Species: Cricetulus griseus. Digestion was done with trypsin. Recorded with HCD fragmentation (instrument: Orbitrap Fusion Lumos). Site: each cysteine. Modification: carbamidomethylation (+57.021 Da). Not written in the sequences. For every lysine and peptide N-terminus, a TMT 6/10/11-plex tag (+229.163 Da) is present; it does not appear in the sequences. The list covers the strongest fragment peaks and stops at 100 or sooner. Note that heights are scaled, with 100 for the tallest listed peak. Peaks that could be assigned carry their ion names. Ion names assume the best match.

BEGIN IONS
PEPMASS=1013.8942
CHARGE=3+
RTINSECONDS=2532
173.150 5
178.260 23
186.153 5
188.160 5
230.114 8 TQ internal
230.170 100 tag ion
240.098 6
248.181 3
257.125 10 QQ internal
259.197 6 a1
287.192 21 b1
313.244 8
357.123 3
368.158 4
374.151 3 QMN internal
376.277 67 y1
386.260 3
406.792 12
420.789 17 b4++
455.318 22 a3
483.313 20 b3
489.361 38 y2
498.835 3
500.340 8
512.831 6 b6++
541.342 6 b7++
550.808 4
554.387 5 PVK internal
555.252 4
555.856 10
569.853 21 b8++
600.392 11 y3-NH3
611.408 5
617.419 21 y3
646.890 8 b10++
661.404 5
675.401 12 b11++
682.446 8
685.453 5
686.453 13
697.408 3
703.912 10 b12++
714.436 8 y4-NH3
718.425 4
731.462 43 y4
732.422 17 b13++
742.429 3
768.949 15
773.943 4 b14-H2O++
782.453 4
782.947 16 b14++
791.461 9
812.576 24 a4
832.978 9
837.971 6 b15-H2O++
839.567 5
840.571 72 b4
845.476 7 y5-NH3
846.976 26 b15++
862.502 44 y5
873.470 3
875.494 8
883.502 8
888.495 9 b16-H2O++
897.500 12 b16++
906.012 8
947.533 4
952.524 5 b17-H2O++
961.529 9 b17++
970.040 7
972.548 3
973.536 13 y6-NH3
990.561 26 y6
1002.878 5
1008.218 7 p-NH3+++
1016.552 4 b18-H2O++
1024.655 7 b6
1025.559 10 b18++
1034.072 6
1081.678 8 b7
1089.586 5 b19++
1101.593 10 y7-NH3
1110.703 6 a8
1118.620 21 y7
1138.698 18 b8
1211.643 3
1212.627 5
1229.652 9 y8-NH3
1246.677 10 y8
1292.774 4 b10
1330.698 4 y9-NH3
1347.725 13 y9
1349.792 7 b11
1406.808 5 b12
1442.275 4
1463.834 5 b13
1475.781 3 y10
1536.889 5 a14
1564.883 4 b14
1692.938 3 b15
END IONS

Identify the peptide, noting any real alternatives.
GPVKPSGGPGGGGTQTQQQMNQLK
Estimated confidence: very high

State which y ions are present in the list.
y1, y2, y3, y4, y5, y6, y7, y8, y9 and y10.

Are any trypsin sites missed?
It has none.

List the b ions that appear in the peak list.
b1, b3, b4, b6, b7, b8, b10, b11, b12, b13, b14, b15, b16, b17, b18 and b19.

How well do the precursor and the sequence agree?
The computed m/z is 1013.8919; the error is therefore +2.2 ppm.